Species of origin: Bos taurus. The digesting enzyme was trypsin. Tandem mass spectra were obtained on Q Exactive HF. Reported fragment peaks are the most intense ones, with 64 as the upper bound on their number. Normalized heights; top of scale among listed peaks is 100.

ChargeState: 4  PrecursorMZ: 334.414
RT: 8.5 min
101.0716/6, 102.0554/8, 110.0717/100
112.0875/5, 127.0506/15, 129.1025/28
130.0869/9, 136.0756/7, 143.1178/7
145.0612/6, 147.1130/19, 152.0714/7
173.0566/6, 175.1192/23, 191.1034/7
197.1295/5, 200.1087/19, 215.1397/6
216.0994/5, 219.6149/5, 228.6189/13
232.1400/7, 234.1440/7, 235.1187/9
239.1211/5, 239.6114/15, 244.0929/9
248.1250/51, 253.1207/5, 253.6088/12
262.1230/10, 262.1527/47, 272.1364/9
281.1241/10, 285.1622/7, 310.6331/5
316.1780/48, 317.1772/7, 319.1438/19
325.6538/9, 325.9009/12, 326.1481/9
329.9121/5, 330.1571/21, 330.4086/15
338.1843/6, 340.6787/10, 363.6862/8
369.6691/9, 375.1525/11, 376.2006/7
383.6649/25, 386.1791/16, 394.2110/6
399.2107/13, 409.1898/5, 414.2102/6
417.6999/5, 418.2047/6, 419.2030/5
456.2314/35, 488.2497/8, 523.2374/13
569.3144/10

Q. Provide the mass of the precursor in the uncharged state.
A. Mass (neutral) 1333.627 Da, computed as (m/z − 1.00728) × 4.

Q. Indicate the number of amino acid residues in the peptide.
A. 11 residues in total.

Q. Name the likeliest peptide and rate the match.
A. DRNHNEIGHSR, 99%

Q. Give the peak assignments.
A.
102.0554,E immonium
110.0717,H immonium
112.0875,R-NH3 immonium
175.1192,y(1)
191.1034,y(3)-H2O^2+
200.1087,y(3)^2+
216.0994,NE-CO internal
219.6149,y(4)-H2O^2+
228.6189,y(4)^2+
244.0929,NE internal
253.1207,b(4)-H2O^2+
253.6088,b(4)-NH3^2+
262.1230,b(4)^2+
262.1527,y(2)
272.1364,b(2)
285.1622,y(5)^2+
310.6331,b(5)-NH3^2+
319.1438,b(5)^2+
329.9121,p-H2O^4+
330.1571,p-NH3^4+
330.4086,p-NH3^4+ M+1
340.6787,y(6)-H2O^2+
375.1525,b(6)-NH3^2+
383.6649,b(6)^2+
386.1791,b(3)
399.2107,y(3)
456.2314,y(4)
523.2374,b(4)
569.3144,y(5)

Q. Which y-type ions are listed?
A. y1, y2, y3, y4 and y5.

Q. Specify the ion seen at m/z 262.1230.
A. The identity of the m/z 262.1230 peak is b(4)^2+: the first 4 residues (DRNH), charge 2+.

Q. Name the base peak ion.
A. The ion observed at m/z 110.0717 is H immonium. It represents the immonium ion of histidine.